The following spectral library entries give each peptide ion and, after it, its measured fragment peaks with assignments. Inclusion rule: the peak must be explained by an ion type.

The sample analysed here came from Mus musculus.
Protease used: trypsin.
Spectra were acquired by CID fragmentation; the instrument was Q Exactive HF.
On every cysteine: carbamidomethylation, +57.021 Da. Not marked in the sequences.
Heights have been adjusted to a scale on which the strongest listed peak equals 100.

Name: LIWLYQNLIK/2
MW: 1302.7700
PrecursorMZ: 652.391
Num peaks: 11
260.194 10 y2
470.298 11 y4-NH3
539.304 10 y8^2+
598.348 12 y5-NH3
615.382 48 y5
761.420 15 y6-NH3
778.449 100 y6
874.499 34 y7-NH3
891.530 42 y7
1060.583 29 y8-NH3
1077.619 82 y8
Reliability: secure, 99%